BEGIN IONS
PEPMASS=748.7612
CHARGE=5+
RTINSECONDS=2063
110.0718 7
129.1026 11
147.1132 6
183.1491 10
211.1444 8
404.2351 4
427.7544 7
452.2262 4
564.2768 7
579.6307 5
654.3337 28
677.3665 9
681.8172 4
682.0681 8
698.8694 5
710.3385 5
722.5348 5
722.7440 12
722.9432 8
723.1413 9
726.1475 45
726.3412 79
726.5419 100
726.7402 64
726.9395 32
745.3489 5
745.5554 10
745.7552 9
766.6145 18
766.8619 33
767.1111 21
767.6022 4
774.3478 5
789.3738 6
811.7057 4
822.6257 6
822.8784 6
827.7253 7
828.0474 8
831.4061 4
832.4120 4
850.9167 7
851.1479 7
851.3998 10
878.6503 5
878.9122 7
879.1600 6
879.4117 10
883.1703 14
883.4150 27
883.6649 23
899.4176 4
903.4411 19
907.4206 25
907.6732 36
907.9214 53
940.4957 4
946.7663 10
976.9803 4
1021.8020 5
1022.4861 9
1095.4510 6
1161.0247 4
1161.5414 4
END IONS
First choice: LPELSHPQSDGVDSTSHTDVKSDPLGHPNSEETVK
Probability correct: 90%
Calculated mass: 3738.7609 Da | Precursor error: +2.3 ppm | Explained intensity: 29% | Backbone bonds with an ion: 11 of 34 | Source protein: Histone-lysine N-methyltransferase SETD2 (SETD2, Q9BYW2) | Residues: 1157-1191 | Order taken from the database: L1-P2, E3-H6, P7-Q8, S9-D10, V12-T15, S16-H17, T18-D19, V20-D23, P24-H27, P28-V34
Matched peaks: 726.3412: y20+++ | 654.3337: y12++ | 903.4411: y8 | 129.1026: y1-H2O | 183.1491: a2 | 879.4117: y25+++ | 946.7663: y27+++ | 745.5554: prec-NH3^5 isotope | 677.3665: b6 | 745.7552: prec-NH3^5 2nd isotope | 1022.4861: y9-H2O | 211.1444: b2 | 110.0718: imm H | 564.2768: internal-PELSH | 147.1132: y1 | 789.3738: y7-NH3 | 579.6307: y16+++ | 1021.8020: y29+++ | 745.3489: prec-NH3^5 | 452.2262: y8++ | 1161.5414: b11 | 811.7057: b23+++ | 976.9803: y18++

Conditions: Sample origin: Homo sapiens. Sample conditions: strain: HEK293T; medium: DMEM with 10% fetal calf serum and 2 mM glutamine; method: Q Exactive, HCD, label-free. Protein digestion was performed with trypsin. Fragmentation mode: HCD.